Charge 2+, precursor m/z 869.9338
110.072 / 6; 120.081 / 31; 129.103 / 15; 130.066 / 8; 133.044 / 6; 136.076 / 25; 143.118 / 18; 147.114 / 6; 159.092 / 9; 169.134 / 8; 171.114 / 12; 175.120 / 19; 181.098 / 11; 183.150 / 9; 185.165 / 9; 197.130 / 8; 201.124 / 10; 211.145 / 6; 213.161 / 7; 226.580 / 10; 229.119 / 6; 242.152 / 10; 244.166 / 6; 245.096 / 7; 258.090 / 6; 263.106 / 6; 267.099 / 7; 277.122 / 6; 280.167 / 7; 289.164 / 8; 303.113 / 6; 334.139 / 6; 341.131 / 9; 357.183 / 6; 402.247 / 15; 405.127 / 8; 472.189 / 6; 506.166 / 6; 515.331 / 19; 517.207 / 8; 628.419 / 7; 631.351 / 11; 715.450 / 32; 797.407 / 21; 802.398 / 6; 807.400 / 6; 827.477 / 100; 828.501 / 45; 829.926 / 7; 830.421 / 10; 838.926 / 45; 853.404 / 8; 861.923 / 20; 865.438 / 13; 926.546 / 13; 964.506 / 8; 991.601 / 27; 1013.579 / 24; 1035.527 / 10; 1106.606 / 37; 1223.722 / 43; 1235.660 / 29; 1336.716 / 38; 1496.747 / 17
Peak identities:
imm(F) 120.081
a2 143.118
y1-H2O 129.103
y7 865.438
b2 171.114
b3 242.152
y9 1035.527
y8 964.506
b4 357.183
imm(C(cam)) 133.044
y1 147.114
Peptide: GLADFEAAVC[Carbamidomethyl]LC[Carbamidomethyl]TALK
Certainty: high, 90%
Lower-ranked matches: nothing close
Mods: carbamidomethylation on C10 and carbamidomethylation on C12
Molecular formula: C75H123N19O24S2
Calculated monoisotopic mass: 1737.8430 Da
Bond coverage: 7 of 15
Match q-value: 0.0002
Precursor neutral mass: 1737.853 Da
Probably mixed in: M[Oxidation]PC[Carbamidomethyl]TEDYLSLILNR (2+, m/z 870.92): y1 175.120, b2 245.096, y2 289.164, y3 402.247, b3 405.127, y4 515.331, y5 628.419, y6 715.450, y8 991.601, y11 1336.716, y12 1496.747

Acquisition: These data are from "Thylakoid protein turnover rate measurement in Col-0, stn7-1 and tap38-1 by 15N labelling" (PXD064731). Species: Arabidopsis thaliana. Recorded for this sample: strain: Col-0; genotype: wild type; treatment: 15N metabolic labelling. Proteins were cut into peptides with trypsin. The peptide ions were fragmented by HCD; the mass spectrometer was Orbitrap Exploris 240.